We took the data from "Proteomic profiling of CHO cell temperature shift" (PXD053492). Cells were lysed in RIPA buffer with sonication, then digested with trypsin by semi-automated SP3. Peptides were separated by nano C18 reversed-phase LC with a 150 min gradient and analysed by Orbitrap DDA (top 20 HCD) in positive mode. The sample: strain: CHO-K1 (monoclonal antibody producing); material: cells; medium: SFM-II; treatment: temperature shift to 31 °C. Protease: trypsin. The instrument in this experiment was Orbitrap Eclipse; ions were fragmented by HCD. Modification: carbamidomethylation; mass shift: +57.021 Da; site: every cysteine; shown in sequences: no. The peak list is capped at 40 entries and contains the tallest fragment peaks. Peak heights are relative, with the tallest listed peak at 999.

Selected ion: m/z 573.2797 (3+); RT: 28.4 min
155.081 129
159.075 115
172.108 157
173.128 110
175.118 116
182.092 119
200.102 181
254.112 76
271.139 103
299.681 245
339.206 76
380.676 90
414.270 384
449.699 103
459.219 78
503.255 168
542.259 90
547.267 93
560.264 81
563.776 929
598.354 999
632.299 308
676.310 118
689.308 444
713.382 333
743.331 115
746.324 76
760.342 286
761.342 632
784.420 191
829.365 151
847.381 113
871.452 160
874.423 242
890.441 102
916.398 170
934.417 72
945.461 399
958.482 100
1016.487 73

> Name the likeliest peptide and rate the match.
#1 KGGSETEASSADPSPGIK (very high, 99%)

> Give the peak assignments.
598.35 y6, 689.31 b7, 414.27 y4, 713.38 y7, 760.34 b8, 299.68 y6^2, 784.42 y8, 916.40 b10-H2O, 871.45 y9, 829.37 b9-H2O, 155.08 PG internal, 159.08 AS internal, 847.38 b9, 958.48 y10, 542.26 b6-H2O, 380.68 b8^2, 560.26 b6, 459.22 b5, 934.42 b10
Apparently also in the isolation window: QAALEEEQAR, charge 2, m/z 572.78; its peaks: 175.12 y1, 200.10 b2, 271.14 b3, 503.26 y4, 632.30 y5, 761.34 y6, 874.42 y7, 945.46 y8